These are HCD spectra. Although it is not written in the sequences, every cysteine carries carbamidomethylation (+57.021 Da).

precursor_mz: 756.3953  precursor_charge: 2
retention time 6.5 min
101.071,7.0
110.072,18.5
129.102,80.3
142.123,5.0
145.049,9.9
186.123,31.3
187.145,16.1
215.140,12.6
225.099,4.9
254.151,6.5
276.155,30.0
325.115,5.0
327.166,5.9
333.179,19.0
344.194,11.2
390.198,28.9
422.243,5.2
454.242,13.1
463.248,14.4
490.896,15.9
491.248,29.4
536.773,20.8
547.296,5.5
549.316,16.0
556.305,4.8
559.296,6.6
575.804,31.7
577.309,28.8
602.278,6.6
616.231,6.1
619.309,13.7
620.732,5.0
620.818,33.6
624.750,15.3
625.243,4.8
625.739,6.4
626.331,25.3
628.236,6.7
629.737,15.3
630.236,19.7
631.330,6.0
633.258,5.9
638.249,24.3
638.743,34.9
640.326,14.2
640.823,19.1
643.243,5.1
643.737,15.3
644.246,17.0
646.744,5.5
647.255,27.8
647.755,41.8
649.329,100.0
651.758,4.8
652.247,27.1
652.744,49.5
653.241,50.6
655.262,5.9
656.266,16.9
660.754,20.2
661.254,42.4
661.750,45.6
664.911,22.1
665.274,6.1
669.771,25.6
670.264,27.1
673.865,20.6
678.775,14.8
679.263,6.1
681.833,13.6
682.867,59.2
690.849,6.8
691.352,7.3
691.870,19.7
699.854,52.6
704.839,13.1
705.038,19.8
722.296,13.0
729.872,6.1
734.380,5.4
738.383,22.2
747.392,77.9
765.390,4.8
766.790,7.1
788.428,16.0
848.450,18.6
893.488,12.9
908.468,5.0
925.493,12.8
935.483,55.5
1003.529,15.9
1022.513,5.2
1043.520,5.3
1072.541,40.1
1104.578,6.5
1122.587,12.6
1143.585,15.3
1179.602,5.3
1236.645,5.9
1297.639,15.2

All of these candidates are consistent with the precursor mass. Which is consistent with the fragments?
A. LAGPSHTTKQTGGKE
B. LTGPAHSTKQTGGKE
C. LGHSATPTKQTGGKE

Answer: B (LTGPAHSTKQTGGKE). Count of matched b and y ions: 14 for A, 23 for B and 15 for C.

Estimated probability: 99%
Annotated peaks: 649.329 y13^2, 747.392 y7, 682.867 b14^2, 935.483 y9, 699.854 y14^2, 1072.541 y10, 620.818 y12^2, 186.123 int. GK, 276.155 y2, 491.248 y5, 390.198 y4, 577.309 b6, 536.773 y10^2, 673.865 b14-H2O^2, 640.823 y13-NH3^2, 333.179 y3, 848.450 y8, 110.072 immonium H, 187.145 a2, 549.316 a6, 1003.529 b10-H2O, 1143.585 y11, 1297.639 y13, 640.326 y13-H2O^2, 619.309 y6, 454.242 int. HSTK, 893.488 b9, 215.140 b2, 1122.587 b11, 344.194 int. TGGK, 691.352 y14-H2O^2 iso1, 101.071 immonium Q, 690.849 y14-H2O^2, 602.278 y6-NH3, 559.296 b6-H2O, 1104.578 b11-H2O, 254.151 b3-H2O, 327.166 int. TGPA, 1236.645 b13, 1179.602 b12, 422.243 b5-H2O, 225.099 int. HS, 765.390 b8